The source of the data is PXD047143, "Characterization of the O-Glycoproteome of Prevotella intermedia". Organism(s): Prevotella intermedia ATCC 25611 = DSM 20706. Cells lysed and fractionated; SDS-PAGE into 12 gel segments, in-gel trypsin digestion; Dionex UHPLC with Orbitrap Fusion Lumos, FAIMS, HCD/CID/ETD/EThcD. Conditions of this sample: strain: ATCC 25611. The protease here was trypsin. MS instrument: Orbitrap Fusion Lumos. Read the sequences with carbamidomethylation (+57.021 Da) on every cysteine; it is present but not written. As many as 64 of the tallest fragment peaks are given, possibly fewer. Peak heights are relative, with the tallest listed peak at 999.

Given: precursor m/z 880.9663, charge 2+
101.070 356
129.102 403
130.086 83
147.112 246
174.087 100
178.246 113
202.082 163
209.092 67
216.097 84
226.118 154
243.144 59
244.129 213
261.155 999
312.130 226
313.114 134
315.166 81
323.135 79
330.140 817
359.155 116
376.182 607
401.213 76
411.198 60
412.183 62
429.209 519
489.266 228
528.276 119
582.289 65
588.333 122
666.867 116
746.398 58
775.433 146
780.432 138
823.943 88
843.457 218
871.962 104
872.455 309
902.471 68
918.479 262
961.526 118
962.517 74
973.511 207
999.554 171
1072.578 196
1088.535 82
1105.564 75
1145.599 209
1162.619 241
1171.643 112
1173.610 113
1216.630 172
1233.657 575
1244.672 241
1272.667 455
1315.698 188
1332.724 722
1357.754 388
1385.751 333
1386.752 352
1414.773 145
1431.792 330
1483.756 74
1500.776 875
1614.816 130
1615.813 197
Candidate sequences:
- NSQVVAYRPSAVIDNK | near certain, 99%
Mods: none; Theoretical neutral mass: 1759.9217 Da; Observed mass: 1759.918 Da; Order not shown by the fragments: S10-A11
Assigned peaks:
147.11  y1
261.16  y2
376.18  y3
489.27  y4
588.33  y5
746.40  y7
843.46  y8
999.55  y9
1162.62  y10
1233.66  y11
1332.72  y12
666.87  y12^2
1431.79  y13
780.43  y14^2
823.94  y15^2
202.08  b2
330.14  b3
429.21  b4
528.28  b5
918.48  b8
1272.67  b12
1385.75  b13
1500.78  b14
1614.82  b15
129.10  y1-H2O
130.09  y1-NH3
243.14  y2-H2O
244.13  y2-NH3
359.16  y3-NH3
1145.60  y10-NH3
1216.63  y11-NH3
1315.70  y12-NH3
1414.77  y13-NH3
312.13  b3-H2O
313.11  b3-NH3
411.20  b4-H2O
412.18  b4-NH3
582.29  b6-NH3
1483.76  b14-NH3
174.09  a2
401.21  a4
1244.67  a12
1357.75  a13
871.96  precursor-H2O^2
872.46  precursor-NH3^2
216.10  internal SQ
315.17  internal SQV
101.07  Imm-Q
1386.75  b13 isotope
1615.81  b15 isotope